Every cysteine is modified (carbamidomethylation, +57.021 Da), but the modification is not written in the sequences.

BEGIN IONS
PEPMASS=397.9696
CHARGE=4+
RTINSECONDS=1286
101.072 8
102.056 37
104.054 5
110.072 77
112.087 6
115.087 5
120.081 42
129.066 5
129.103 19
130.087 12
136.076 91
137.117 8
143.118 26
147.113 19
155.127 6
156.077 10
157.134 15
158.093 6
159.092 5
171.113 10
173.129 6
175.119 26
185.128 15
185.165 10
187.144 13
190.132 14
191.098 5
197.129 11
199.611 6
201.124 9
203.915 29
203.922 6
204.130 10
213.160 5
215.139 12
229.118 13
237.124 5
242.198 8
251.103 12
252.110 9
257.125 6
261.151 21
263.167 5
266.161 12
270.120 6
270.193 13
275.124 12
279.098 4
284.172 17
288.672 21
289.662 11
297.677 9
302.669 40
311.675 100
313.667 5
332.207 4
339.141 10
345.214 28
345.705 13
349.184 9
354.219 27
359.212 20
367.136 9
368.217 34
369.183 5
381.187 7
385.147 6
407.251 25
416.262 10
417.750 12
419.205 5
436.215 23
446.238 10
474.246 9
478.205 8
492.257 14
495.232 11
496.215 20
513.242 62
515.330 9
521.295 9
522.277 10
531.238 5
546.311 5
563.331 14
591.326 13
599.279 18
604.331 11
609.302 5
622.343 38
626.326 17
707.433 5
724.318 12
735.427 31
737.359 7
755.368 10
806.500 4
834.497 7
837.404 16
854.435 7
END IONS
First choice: RLHNTIVEIN[+0.9840]NHK
Assignment confidence: likely, 65%
Competing matches: RLHNTIVEINN[+0.9840]HK - unlikely, 35%
The peaks do not settle the modification site.
Taxon: Homo sapiens
Explained peaks, assuming the first: b5++ at 311.675; H immonium at 110.072; y4 at 513.242; b5-H2O++ at 302.669; b5 at 622.343; E immonium at 102.056; b6++ at 368.217; b6 at 735.427; b3 at 407.251; b4++ at 261.151; y4-NH3 at 496.215; b6-H2O++ at 359.212; y1 at 147.113; y1-H2O at 129.103; y2 at 284.172; y5 at 626.326; y7-NH3 at 837.404; b2 at 270.193; int(TI-CO) at 187.144; int(VE) at 229.118; y2-H2O at 266.161; y1-NH3 at 130.087; b7++ at 417.750; int(TI) at 215.139; int(TI-H2O) at 197.129; b5-H2O at 604.331; y4-H2O at 495.232; int(IV-CO) at 185.165; y6 at 755.368; b3++ at 204.130; int(N[+0.9840]NH) at 367.136; b4 at 521.295; int(HN) at 252.110; int(VE-CO) at 201.124; a2 at 242.198; b7 at 834.497; y6-H2O at 737.359; y7 at 854.435; y3-NH3 at 381.187; R-NH3 immonium at 112.087; y4++ at 257.125; y3++ at 199.611; y7-NH3++ at 419.205; y5-NH3 at 609.302; y6-H2O++ at 369.183; y5++ at 313.667; y3-NH3++ at 191.098; a6 at 707.433; int(IV) at 213.160; a7 at 806.500

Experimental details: The analysed material came from Homo sapiens. Experimental condition: strain: HEK293; material: cells; method: SILAC labelling; fraction: 14. Proteins were subjected to digestion with trypsin. The fragmentation method was HCD.